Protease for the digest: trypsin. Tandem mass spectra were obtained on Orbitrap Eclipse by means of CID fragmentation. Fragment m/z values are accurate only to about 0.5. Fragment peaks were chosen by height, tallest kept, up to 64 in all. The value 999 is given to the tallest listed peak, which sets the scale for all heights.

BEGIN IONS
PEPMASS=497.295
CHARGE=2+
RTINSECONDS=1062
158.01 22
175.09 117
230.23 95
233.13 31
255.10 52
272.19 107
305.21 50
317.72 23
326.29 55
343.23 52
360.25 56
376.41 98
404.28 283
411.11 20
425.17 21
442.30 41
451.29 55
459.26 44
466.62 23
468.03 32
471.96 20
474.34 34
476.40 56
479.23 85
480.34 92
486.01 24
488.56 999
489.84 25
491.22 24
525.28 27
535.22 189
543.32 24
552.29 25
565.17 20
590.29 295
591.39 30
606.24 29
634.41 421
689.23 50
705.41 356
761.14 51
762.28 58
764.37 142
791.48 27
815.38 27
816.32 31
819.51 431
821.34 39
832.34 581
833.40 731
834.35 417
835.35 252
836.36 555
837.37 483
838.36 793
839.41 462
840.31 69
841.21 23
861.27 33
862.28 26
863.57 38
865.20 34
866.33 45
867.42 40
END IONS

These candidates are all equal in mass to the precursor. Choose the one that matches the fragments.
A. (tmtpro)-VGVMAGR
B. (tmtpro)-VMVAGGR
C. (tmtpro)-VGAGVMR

Option B, (tmtpro)-VMVAGGR. Matched b and y ions by option: 5 for A, 11 for B and 4 for C.

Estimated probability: 0.99
Fragment assignments: 175.09 = y1; 230.23 = y5 2+; 272.19 = y3-NH3; 343.23 = y4-NH3; 360.25 = y4; 376.41 = a1; 404.28 = b1; 442.30 = y5-NH3; 459.26 = y5; 488.56 = precursor-H2O 2+; 535.22 = b2; 590.29 = y6; 591.39 = y6 M+1; 634.41 = b3; 705.41 = b4; 791.48 = a6; 819.51 = b6